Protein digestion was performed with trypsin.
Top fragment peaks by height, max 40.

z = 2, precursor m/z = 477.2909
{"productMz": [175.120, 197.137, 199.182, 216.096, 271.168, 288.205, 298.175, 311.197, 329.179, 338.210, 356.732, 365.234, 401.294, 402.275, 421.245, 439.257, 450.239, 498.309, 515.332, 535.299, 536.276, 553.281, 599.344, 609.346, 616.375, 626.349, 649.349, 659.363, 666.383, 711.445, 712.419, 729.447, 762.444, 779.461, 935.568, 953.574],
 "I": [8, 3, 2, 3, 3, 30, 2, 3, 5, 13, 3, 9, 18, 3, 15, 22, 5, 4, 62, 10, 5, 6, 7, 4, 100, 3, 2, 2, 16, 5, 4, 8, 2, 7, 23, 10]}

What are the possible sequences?
[Gln->pyro-Glu]-QLLTNILR
Confidence: very strong

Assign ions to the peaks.
616.375: y5, 515.332: y4, 288.205: y2, 439.257: b4, 401.294: y3, 666.383: b6, 421.245: b4-H2O, 338.210: b3, 365.234: y6^2, 729.447: y6, 175.120: y1, 599.344: y5-NH3, 779.461: b7, 536.276: b5-NH3, 711.445: y6-H2O, 498.309: y4-NH3, 649.349: b6-NH3, 762.444: b7-NH3

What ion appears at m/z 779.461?
Assignment for m/z 779.461: b7, i.e. the first 7 residues (QLLTNIL), charge 1+.